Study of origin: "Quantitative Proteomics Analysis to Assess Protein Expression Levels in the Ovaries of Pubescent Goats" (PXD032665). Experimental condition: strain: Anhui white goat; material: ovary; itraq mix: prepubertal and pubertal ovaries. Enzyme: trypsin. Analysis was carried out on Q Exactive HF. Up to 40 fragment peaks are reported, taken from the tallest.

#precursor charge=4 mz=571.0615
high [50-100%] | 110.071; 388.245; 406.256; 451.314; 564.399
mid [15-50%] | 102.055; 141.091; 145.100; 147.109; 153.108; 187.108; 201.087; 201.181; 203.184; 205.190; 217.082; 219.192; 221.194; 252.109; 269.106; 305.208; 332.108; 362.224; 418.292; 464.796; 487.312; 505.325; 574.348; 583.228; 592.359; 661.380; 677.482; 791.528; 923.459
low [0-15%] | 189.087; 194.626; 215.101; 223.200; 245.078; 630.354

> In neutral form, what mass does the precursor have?
2280.217 Da; that is (m/z − 1.00728) times 4.

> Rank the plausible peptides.
(itraq8)-TVSSEDVAEMHNILK(itraq8)
Match confidence: 0.99

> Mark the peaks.
immonium E (102.06), immonium H (110.07), int(VS) (187.11), int(SE-CO) (189.09), int(AE) (201.09), int(DV) (215.10), int(SE) (217.08), int(ED) (245.08), int(HN) (252.11), int(MH) (269.11), tag ion (305.21), int(SED) (332.11), b1 (406.26), y1 (451.31), y5 2+ (464.80), b2-H2O (487.31), b2 (505.33), y2 (564.40), b3-H2O (574.35), b3 (592.36), y8 2+ (630.35), b4-H2O (661.38), y3 (677.48), y4 (791.53), b6 (923.46)

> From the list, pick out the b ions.
b1, b2, b3 and b6.